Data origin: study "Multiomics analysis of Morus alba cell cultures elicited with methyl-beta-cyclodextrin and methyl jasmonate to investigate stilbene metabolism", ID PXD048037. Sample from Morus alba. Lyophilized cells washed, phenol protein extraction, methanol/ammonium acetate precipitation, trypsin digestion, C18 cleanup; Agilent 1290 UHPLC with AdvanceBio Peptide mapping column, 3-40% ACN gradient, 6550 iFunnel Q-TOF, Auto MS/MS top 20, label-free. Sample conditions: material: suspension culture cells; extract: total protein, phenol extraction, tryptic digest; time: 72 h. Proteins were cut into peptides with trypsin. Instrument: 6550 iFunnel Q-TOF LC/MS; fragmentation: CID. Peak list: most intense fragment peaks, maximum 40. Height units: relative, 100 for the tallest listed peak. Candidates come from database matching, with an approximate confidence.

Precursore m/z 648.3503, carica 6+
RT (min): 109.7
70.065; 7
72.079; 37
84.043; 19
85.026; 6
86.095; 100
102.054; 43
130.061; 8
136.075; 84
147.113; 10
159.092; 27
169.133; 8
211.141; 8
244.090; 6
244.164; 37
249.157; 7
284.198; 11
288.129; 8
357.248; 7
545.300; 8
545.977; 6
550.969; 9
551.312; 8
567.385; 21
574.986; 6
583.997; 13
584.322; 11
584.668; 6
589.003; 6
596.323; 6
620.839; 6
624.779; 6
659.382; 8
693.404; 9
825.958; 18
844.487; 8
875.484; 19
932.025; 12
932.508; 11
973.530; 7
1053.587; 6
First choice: VPVLVHHDKPLAESQVILEYIDETWENYPILPK (90%)
Formula: C182H278N42O52 | Calculated monoisotopic mass: 3884.0400 Da | Explained intensity: 81% | Precursor neutral mass: 3884.058 Da | Order not fixed by the main ion series: V1-Q15, E19-W25, N27-Y28, P29-I30
Peak identities: y1 = 147.113; y2 = 244.164; y3 = 357.248; y5 = 567.385; y5^2 = 284.198; y7 = 844.487; y8 = 973.530; b15^2 = 825.958; b15^3 = 550.969; b16^2 = 875.484; b16^3 = 583.997; b17^2 = 932.025; b18^3 = 659.382; a2 = 169.133; internal PL = 211.141; internal EN = 244.090; P immonium = 70.065; V immonium = 72.079; E-H2O immonium = 84.043; L/I immonium = 86.095; E immonium = 102.054; Y immonium = 136.075; W immonium = 159.092